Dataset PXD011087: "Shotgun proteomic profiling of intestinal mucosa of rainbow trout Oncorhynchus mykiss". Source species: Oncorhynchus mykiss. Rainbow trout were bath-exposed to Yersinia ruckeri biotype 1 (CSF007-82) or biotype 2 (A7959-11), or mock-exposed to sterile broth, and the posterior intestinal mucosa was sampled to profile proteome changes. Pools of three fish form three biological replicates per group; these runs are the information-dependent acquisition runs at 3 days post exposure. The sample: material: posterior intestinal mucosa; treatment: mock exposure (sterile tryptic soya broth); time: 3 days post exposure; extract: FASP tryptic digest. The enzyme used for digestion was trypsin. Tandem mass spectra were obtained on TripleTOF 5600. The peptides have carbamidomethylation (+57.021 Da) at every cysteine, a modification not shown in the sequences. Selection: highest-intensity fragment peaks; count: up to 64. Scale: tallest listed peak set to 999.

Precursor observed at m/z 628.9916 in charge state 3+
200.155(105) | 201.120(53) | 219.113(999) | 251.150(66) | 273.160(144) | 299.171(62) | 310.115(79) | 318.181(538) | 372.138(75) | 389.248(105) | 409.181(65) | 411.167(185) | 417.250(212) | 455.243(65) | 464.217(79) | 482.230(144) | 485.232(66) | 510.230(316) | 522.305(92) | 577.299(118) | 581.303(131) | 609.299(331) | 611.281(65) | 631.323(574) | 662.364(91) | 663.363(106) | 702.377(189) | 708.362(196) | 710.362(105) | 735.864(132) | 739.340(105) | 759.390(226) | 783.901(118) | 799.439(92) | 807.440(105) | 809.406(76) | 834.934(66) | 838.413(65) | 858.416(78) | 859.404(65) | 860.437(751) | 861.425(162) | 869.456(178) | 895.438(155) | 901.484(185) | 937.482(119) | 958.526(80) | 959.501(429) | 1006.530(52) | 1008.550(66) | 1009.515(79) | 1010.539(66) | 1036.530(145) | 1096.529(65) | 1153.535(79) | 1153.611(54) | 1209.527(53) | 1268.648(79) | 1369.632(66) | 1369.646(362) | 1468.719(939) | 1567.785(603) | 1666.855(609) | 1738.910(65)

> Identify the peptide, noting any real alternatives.
FAVVVTDGHVTGAPCGGIK - 99%

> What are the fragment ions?
219.113 = b(2), 1468.719 = y(15), 860.437 = y(9), 1666.855 = y(17), 1567.785 = y(16), 631.323 = y(6), 318.181 = b(3), 959.501 = y(10), 1369.646 = y(14), 759.390 = y(8), 417.250 = b(4), 869.456 = y(18)++, 577.299 = y(12)++, 310.115 = internal-DGH, 409.181 = internal-DGHV

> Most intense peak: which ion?
The signal at m/z 219.113 corresponds to b(2), namely the first 2 residues (FA), charge 1+.

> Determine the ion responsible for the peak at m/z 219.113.
m/z 219.113 corresponds to b(2), i.e. the first 2 residues (FA), charge 1+.